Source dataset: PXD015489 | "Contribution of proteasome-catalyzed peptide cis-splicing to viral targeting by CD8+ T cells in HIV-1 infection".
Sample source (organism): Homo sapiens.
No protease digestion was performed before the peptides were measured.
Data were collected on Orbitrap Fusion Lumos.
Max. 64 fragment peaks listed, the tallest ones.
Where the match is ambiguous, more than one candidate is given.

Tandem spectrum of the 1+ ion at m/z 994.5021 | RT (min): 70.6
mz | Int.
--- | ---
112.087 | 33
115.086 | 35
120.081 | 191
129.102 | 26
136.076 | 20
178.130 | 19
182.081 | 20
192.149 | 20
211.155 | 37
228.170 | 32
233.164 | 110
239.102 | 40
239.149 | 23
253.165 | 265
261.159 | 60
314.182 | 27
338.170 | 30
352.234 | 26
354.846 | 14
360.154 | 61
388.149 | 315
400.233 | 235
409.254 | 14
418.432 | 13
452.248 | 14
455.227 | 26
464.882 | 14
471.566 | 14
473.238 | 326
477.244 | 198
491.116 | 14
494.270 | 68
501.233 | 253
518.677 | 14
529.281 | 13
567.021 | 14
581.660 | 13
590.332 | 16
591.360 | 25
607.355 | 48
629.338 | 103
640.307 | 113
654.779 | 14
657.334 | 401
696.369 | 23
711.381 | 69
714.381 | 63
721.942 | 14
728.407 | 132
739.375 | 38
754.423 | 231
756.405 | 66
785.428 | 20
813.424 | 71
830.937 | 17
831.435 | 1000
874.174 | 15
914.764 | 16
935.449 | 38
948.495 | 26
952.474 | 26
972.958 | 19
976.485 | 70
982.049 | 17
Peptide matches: {"[-17.0265]-QEFIRVGY": 0.99}
Theoretical neutral mass: 993.4920 Da
Error: +2.9 ppm
Matched intensity: 57%
Cleavages seen: 6 of 7
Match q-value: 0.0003
Order taken from the database: Q1-E2
What each peak is: y1 +Y 182.081 | y2 +G 239.102 | y3 +V 338.170 | y4 +R 494.270 | y5 +I 607.355 | y6 +F 754.423 | b3 +[-17.0265]-QEF 388.149 | b4 +I 501.233 | b5 +R 657.334 | b6 +V 756.405 | b7 +G 813.424 | y4-NH3 477.244 | y5-NH3 590.332 | b5-NH3 640.307 | b6-NH3 739.375 | a3 360.154 | a4 473.238 | a5 629.338 | a6 728.407 | a7 785.428 | parent-H2O 976.485 | FI-CO internal 233.164 | FI internal 261.159 | Imm-R-NH3 112.087 | Imm-F 120.081 | Imm-Y 136.076